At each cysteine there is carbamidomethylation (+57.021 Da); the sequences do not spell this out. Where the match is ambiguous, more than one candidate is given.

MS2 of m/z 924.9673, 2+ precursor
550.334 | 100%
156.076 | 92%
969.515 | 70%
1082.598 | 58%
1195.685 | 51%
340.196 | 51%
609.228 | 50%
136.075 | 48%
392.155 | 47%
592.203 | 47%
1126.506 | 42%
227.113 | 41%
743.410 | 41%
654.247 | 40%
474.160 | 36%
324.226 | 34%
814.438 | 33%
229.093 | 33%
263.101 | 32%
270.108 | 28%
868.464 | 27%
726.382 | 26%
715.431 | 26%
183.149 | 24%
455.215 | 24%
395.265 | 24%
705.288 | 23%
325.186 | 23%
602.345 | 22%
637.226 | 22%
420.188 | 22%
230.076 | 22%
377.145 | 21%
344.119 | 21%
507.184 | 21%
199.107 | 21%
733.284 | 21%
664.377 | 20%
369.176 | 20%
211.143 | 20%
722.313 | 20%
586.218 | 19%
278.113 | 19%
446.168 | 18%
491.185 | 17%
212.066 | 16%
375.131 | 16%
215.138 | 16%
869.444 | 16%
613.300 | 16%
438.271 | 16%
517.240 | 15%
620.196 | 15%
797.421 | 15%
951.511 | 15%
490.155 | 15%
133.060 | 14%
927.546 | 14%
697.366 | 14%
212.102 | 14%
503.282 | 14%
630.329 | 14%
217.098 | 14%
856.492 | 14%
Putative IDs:
1. FDNNYLITGFNPILAH - 99%
Modified residues: none; Monoisotopic mass: 1847.9206 Da; Intensity explained: 61%; Bonds covered: 12 of 15; Organism: Mus musculus; Peptide ends: one end was not made by the enzyme; Order taken from the database: F1-D2, G9-F10, P12-I13
Peaks accounted for: y5+ 550.334, y1+ 156.076, y9+ 969.515, y10+ 1082.598, y11+ 1195.685, y3+ 340.196, imm. Y 136.075, int(NNY) 392.155, y2+ 227.113, b5+ 654.247, b4-NH3+ 474.160, int(PIL) 324.226, int(NN) 229.093, b2+ 263.101, y8+ 868.464, int(PI-CO) 183.149, int(PILA) 395.265, int(NPI) 325.186, b5-NH3+ 637.226, int(TGFN) 420.188, int(DN) 230.076, b3+ 377.145, int(DNN) 344.119, int(DNNY) 507.184, y6+ 664.377, int(PI) 211.143, int(NY) 278.113, b4+ 491.185, int(IT) 215.138, int(NPIL) 438.271, y9-H2O+ 951.511, int(NP) 212.102

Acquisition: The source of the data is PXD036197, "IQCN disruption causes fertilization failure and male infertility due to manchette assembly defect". Taxon: Mus musculus. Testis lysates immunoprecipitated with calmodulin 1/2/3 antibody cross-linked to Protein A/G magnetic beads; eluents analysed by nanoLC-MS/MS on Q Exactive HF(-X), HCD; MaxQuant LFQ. Enzyme: trypsin. Spectra were acquired on Q Exactive HF. Note that fragments of known charge are reported as if singly charged.